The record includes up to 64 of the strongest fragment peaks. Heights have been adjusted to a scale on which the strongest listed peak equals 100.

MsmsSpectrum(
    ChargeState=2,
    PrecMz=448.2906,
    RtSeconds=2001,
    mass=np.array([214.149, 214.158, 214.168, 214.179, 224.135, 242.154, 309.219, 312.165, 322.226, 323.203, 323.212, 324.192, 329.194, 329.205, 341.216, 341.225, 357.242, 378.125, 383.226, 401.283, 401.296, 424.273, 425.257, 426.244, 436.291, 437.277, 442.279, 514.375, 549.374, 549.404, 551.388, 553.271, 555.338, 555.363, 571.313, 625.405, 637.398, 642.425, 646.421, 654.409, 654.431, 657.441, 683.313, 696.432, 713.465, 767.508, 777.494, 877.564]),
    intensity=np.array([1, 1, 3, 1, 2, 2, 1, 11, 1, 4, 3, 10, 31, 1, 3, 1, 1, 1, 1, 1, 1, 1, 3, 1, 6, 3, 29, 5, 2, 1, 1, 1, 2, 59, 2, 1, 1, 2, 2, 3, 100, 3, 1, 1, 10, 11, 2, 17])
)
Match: QIVLLPGR, probability 0.99
Modifications: none; Precursor mass error: +1.7 ppm; Taxon: Brucella abortus; Precursor neutral mass: 894.567 Da
Explained peaks: {"214.16": "a2+", "242.15": "b2+", "312.17": "y3-NH3+", "323.21": "b3-H2O+", "324.19": "b3-NH3+", "329.19": "y3+", "341.22": "b3+", "425.26": "y4-NH3+", "436.29": "b4-H2O+", "437.28": "b4-NH3+", "442.28": "y4+", "549.37": "b5-H2O+", "555.36": "y5+", "654.43": "y6+"}

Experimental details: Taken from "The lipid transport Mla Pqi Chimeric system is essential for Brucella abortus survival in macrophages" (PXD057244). Sample source (organism): Brucella abortus. Recorded for this sample: material: cell lysate; extract: Strep-tag affinity pull-down of MpcA (MagStrep XT beads). Digestion: trypsin. For these measurements the instrument was timsTOF Pro.